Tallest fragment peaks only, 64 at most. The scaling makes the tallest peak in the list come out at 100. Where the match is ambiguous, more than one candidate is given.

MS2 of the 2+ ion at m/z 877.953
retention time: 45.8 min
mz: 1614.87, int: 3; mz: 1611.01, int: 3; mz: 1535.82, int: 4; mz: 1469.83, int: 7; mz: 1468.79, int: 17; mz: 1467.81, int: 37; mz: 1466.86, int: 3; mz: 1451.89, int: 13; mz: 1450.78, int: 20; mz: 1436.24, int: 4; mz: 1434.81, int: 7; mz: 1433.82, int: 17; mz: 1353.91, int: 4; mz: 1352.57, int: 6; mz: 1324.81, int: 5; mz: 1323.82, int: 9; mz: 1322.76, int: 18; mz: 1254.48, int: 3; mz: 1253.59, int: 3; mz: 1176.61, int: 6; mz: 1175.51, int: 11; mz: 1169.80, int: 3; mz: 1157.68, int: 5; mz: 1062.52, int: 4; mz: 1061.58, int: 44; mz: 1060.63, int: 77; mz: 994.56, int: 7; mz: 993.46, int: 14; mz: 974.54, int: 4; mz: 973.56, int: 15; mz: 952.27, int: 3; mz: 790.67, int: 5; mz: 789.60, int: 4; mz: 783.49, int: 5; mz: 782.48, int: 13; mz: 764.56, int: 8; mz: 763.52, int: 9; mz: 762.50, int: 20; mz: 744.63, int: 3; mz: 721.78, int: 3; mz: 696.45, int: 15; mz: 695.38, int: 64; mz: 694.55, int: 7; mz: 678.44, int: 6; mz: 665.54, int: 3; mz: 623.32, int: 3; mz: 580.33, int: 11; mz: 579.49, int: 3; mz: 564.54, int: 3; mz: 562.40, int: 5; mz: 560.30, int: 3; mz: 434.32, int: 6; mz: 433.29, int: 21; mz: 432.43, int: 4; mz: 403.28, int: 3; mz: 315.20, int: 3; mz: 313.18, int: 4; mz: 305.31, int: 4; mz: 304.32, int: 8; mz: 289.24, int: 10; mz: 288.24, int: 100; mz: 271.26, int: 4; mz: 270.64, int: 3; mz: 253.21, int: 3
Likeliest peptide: [iTRAQ8plex]-QFDSPNPYVDIR, probability 0.99
Modified residues: an iTRAQ 8-plex tag on the N-terminus | Bond coverage: 9 of 11 | Residues the ladder does not order: P5-N6, I11-R12
Peak assignments:
mz,ion
271.26,y2-NH3
288.24,y2
403.28,y3
433.29,b1
434.32,b1+i
562.40,b2-H2O
580.33,b2
665.54,y5
678.44,b3-NH3
695.38,b3
696.45,b3+i
762.50,y6
763.52,y6+i
782.48,b4
783.49,b4+i
973.56,y8
974.54,y8+i
993.46,b6
994.56,b6+i
1060.63,y9
1061.58,y9+i
1157.68,y10-H2O
1175.51,y10
1176.61,y10+i
1253.59,b8
1322.76,y11
1323.82,y11+i
1352.57,b9
1450.78,b10-NH3
1451.89,b10-NH3+i
1467.81,b10
1468.79,b10+i

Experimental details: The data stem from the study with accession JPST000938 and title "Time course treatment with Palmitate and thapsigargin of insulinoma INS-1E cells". Taxonomy: Rattus rattus. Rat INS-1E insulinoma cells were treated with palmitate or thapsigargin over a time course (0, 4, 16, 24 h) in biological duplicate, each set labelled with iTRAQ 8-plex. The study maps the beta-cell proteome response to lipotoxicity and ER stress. The sample: material: INS-1E insulinoma cells; strain: INS-1E. Enzyme: trypsin. MS instrument: LTQ Orbitrap Velos | fragmentation: CID. Fragment tolerance: 0.5 m/z.